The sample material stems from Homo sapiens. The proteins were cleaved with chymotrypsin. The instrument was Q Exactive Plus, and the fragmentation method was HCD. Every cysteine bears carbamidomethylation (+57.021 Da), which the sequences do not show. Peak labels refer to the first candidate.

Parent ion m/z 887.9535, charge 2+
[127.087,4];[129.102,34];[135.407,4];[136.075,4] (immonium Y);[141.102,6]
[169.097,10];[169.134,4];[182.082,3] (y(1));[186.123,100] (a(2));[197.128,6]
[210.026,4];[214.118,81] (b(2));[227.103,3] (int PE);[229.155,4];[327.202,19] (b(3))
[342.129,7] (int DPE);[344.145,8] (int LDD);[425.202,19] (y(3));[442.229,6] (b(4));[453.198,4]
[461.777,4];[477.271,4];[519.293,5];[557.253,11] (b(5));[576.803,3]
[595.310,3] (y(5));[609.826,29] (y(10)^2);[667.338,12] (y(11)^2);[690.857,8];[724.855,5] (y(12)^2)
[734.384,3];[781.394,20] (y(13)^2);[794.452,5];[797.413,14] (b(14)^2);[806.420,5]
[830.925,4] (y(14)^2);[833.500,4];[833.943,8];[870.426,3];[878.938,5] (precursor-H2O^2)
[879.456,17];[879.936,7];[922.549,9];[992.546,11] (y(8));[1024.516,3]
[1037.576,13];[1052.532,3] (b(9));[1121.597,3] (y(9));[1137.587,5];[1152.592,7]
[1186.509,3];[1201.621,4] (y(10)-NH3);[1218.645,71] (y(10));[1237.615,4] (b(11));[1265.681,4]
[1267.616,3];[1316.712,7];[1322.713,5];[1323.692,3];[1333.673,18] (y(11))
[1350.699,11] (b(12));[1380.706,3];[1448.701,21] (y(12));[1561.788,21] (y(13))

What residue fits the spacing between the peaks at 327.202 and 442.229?
A gap of 115.027 fits aspartate (D), residue mass 115.027.

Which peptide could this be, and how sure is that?
NVLDDPELRQGIKDY (prob. 99%)